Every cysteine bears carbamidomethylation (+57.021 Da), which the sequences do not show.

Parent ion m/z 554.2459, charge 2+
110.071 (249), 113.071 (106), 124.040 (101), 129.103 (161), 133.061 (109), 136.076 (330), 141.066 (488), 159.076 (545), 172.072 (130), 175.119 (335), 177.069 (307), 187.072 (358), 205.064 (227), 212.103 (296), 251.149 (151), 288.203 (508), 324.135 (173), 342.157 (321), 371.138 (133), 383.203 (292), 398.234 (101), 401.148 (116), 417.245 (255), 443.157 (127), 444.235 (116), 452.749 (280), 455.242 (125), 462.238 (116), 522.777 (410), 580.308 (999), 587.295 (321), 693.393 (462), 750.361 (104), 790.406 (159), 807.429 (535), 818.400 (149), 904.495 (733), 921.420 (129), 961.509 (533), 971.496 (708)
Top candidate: GENGYGFHLN, good
Theoretical neutral mass: 1106.4781 Da
Error: -0.8 ppm
Termini: one end was not made by the enzyme
Peak labels:
110.071: immonium H
133.061: y1
136.076: immonium Y
159.076: a2
187.072: b2
342.157: int. GFH
383.203: y3
455.242: int. GFHL
587.295: y5
750.361: y6
921.420: y8

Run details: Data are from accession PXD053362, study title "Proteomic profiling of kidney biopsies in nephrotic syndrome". Sample organism: Homo sapiens. The sample: material: laser-microdissected kidney biopsy tissue (FFPE); clinical group: idiopathic nephrotic syndrome. Digest: trypsin. MS2 spectra: HCD, acquired on Orbitrap Exploris 480.